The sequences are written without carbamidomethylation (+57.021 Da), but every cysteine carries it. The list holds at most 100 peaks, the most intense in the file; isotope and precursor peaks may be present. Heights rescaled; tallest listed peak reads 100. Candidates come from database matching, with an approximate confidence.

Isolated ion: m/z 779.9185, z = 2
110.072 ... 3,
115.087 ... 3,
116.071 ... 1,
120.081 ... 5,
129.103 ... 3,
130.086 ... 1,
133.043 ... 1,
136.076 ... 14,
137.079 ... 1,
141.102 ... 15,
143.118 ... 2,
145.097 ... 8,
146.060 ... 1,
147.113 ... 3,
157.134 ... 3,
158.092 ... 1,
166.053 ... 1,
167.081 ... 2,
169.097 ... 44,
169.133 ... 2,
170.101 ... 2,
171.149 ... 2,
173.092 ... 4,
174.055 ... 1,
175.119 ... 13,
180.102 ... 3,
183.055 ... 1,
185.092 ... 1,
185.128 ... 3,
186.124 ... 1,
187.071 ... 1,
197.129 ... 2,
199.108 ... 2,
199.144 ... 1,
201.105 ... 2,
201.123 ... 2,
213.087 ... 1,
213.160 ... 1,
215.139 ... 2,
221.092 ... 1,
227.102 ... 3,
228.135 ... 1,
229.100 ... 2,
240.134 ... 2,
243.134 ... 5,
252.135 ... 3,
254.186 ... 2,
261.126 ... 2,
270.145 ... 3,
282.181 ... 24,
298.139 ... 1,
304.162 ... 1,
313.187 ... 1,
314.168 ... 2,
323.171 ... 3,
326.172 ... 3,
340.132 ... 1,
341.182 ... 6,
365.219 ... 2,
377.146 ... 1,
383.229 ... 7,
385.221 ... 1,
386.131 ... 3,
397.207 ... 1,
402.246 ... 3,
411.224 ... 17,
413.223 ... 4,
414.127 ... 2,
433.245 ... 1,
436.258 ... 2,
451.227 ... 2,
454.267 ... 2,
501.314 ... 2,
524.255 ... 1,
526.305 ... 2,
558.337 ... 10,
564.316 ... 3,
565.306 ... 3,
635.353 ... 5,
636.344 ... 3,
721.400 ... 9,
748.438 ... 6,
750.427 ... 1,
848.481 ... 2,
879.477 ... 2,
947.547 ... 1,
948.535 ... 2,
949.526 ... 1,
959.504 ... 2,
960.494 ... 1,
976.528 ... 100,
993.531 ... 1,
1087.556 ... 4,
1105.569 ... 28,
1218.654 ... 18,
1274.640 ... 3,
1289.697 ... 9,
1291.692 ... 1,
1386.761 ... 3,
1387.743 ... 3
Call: TAPALEPMLALFER (99%)
Error: -0.0 ppm; Intensity explained: 74%; Cleavages seen: 12 of 13; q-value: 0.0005; Precursor neutral mass: 1557.822 Da; Order not fixed by the main ion series: T1-A2
Fragment assignments: {"175.119": "y1", "304.162": "y2", "451.227": "y3", "564.316": "y4", "635.353": "y5", "748.438": "y6", "879.477": "y7", "976.528": "y8", "1105.569": "y9", "1218.654": "y10", "1289.697": "y11", "1386.761": "y12", "173.092": "b2", "270.145": "b3", "341.182": "b4", "454.267": "b5", "158.092": "y1-NH3", "959.504": "y8-NH3", "1087.556": "y9-H2O", "636.344": "y11-H2O^2", "252.135": "b3-H2O", "323.171": "b4-H2O", "436.258": "b5-H2O", "565.306": "b6-H2O", "145.097": "a2", "313.187": "a4", "141.102": "internal-AP-CO", "157.134": "internal-AL-CO", "169.097": "internal-AP", "185.128": "internal-AL", "199.108": "internal-EP-CO", "201.105": "internal-PM-CO", "215.139": "internal-LE-CO", "227.102": "internal-EP", "229.100": "internal-PM", "240.134": "internal-APA", "243.134": "internal-LE", "282.181": "internal-PAL", "411.224": "internal-PALE", "413.223": "internal-PMLA", "526.305": "internal-PMLAL", "120.081": "F immonium", "170.101": "internal-AP M+1"}

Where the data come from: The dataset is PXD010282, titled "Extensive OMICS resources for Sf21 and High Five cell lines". The study's record names Spodoptera frugiperda and Trichoplusia ni. Sample conditions: strain: Sf21; material: cells; extract: tryptic peptides, high pH reversed-phase prefractionated; method: MaxQuant Andromeda peak list, HCD FTMS. Digest: trypsin. Note that fragments of known charge are reported as if singly charged.